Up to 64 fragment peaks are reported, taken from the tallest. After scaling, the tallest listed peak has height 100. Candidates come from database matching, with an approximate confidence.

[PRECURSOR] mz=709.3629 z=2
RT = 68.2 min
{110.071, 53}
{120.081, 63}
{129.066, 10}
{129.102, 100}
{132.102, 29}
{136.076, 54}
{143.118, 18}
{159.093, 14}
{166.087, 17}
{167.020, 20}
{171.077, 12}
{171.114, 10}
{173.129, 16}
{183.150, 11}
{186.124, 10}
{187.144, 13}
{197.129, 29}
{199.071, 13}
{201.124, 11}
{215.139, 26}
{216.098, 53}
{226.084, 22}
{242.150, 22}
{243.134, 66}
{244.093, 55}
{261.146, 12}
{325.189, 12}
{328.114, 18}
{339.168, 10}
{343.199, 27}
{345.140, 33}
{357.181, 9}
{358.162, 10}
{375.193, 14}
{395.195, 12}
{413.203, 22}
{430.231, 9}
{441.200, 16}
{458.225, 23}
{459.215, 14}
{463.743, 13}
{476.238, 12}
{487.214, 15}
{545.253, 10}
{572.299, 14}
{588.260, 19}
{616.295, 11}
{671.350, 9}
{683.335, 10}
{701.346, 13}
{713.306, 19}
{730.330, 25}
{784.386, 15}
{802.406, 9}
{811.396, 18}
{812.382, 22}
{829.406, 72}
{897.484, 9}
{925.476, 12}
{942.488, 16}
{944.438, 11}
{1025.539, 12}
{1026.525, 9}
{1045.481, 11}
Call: AGITSDANVLTNEL 99%
Molecular formula: C59H100N16O24; Calculated mass: 1416.7096 Da; Mass error: +1.1 ppm; Share of listed intensity explained: 39%; Bond coverage: 12 of 13; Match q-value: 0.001; Protein: Proteasome subunit alpha type-4 (PSMA4, P25789); Species: Homo sapiens; Neutral mass: 1416.711 Da; Stretches of unproven order: A1-G2
Assignments:
b2 129.066
y1 132.102
b3 242.150
y2-H2O 243.134
y2 261.146
b4-H2O 325.189
b4 343.199
TNE internal 345.140
y3-H2O 357.181
y3-NH3 358.162
y3 375.193
b5 430.231
y4-H2O 458.225
y4-NH3 459.215
y4 476.238
b6 545.253
y5-NH3 572.299
b7 616.295
b8-NH3 713.306
b8 730.330
b9-H2O 811.396
b9-NH3 812.382
b9 829.406
b10-NH3 925.476
b10 942.488
b11-H2O 1025.539
b11-NH3 1026.525

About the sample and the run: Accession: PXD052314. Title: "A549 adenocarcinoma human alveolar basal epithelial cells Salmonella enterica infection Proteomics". The study covers Escherichia coli and Homo sapiens. Recorded for this sample: strain: A549; material: cells. Enzyme field: none; sample not digested. Tandem mass spectra were obtained on Orbitrap Exploris 480 by means of HCD fragmentation.